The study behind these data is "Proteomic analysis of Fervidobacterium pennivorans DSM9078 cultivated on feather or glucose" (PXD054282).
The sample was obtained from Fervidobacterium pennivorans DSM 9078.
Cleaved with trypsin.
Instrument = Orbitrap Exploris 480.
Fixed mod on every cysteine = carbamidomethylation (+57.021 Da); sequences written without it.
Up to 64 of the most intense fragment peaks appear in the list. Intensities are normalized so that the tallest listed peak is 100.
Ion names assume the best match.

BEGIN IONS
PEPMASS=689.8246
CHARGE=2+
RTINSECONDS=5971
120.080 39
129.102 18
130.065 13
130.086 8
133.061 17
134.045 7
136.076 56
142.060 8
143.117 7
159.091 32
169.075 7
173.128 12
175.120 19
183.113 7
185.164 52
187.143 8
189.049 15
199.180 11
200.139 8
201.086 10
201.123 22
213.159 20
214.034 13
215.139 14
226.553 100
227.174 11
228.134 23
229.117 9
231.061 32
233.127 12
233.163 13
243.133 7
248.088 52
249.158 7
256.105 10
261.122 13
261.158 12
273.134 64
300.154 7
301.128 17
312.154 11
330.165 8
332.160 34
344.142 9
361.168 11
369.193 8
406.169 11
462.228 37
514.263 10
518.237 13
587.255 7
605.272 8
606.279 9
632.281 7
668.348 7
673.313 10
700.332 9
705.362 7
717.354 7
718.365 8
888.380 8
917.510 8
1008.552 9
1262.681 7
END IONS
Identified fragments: 134.045 = y_1, 248.088 = y_2, 361.168 = y_3, 301.128 = b_2, 632.281 = b_5, 231.061 = y_2-NH3, 344.142 = y_3-NH3, 273.134 = a_2, 332.160 = int PYA, 518.237 = int WPYA, 605.272 = int PYAWS, 136.076 = immonium Y, 159.091 = immonium W
Peptide matches:
1. NWPYAWSLLND | 99%
Elemental formula: C66H87N15O18 | Theoretical neutral mass: 1377.6354 Da | Mass error: -0.5 ppm | Share of listed intensity explained: 32% | Organism: Fervidobacterium pennivorans | Specificity: one end was not made by the enzyme